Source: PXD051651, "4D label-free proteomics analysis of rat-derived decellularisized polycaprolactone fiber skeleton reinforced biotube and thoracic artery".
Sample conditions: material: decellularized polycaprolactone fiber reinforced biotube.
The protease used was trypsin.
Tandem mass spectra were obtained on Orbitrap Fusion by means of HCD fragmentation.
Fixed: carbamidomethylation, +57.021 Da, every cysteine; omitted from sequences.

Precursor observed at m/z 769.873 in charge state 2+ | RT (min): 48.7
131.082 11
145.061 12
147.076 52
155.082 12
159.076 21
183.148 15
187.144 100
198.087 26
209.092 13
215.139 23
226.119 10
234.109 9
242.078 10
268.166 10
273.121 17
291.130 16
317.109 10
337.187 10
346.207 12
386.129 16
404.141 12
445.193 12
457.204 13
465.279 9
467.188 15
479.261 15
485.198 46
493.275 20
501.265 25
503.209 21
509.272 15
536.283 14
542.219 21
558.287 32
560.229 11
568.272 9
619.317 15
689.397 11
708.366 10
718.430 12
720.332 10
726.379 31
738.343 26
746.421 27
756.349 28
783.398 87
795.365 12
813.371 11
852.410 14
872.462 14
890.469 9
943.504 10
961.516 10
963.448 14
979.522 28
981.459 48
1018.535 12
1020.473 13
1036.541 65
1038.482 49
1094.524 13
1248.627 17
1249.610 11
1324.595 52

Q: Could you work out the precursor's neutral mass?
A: Taking the proton mass 1.00728 off the m/z and then multiplying by 2 gives 1537.731 Da.

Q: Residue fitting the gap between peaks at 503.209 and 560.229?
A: The gap comes to 57.020. The residue that fits is glycine (G), residue mass 57.021.

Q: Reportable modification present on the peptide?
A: No modification to report.

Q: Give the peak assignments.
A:
m/z 131.082: SA-CO internal
m/z 145.061: b(2)
m/z 147.076: y(2)
m/z 155.082: GP internal
m/z 159.076: SA internal
m/z 226.119: GPA internal
m/z 234.109: y(3)
m/z 242.078: b(3)-H2O
m/z 268.166: GPI internal
m/z 273.121: y(4)-H2O
m/z 291.130: y(4)
m/z 317.109: b(4)
m/z 386.129: b(5)-H2O
m/z 404.141: b(5)
m/z 479.261: PVGPAG internal
m/z 485.198: b(6)-H2O
m/z 493.275: PAGPIG internal
m/z 501.265: y(6)
m/z 503.209: b(6)
m/z 542.219: b(7)-H2O
m/z 558.287: y(7)
m/z 560.229: b(7)
m/z 708.366: y(9)-H2O
m/z 726.379: y(9)
m/z 738.343: b(9)-H2O
m/z 756.349: b(9)
m/z 783.398: y(10)
m/z 795.365: b(10)-H2O
m/z 813.371: b(10)
m/z 961.516: y(12)-H2O
m/z 963.448: b(12)-H2O
m/z 979.522: y(12)
m/z 981.459: b(12)
m/z 1018.535: y(13)-H2O
m/z 1020.473: b(13)-H2O
m/z 1036.541: y(13)
m/z 1038.482: b(13)
m/z 1248.627: b(15)

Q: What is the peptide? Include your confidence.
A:
#1 GSDGSVGPVGPAGPIGSAG (very high)

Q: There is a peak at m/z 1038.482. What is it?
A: The m/z 1038.482 peak is b(13), meaning the first 13 residues (GSDGSVGPVGPAG), charge 1+.